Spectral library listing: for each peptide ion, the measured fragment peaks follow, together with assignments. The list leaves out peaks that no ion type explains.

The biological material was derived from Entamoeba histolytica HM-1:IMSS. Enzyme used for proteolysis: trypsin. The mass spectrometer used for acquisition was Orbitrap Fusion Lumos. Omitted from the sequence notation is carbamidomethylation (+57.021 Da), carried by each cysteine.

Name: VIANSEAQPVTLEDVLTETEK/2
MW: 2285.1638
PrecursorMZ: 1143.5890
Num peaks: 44
185.165 16 a2
186.087 4 int(AN)
200.103 2 int(AQ)
202.082 5 int(NS)
213.160 13 b2
217.082 3 int(SE)
273.119 5 int(ANS)
284.197 6 b3
288.119 4 int(SEA)
299.171 4 int(IAN)
331.125 4 int(NSE)
377.203 6 y3
398.240 5 b4
402.162 8 int(ANSE)
416.177 3 int(SEAQ)
485.273 5 b5
506.245 4 y4
596.304 3 b6-H2O
597.290 4 b6-NH3
607.293 13 y5
614.315 6 b6
655.330 7 int(PVTLED)
667.340 3 b7-H2O
668.323 7 b7-NH3
685.350 5 b7
720.376 14 y6
737.384 3 y13 2+
795.400 3 b8-H2O
796.384 6 b8-NH3
813.411 5 b8
819.445 10 y7
934.472 8 y8
1063.514 10 y9
1176.600 8 y10
1277.646 17 y11
1376.710 4 y12
1455.754 7 y13-H2O
1473.767 100 y13
1583.822 3 y14-H2O
1584.800 14 y14-NH3
1601.822 7 y14
1672.863 15 y15
1801.912 4 y16
1888.940 4 y17
Assignment confidence: 99%

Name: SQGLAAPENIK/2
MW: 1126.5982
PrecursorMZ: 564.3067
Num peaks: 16
129.102 100 y1-H2O
130.086 23 y1-NH3
147.113 39 y1
199.072 9 b2-NH3
216.098 44 b2
242.150 6 int(GLA)
256.093 8 b3-NH3
273.119 37 b3
341.145 13 int(PEN)
374.241 6 y3
454.232 6 int(PENI)
600.335 51 y5
671.372 27 y6
742.408 39 y7
912.515 42 y9
963.491 9 b10-H2O
Assignment confidence: 98%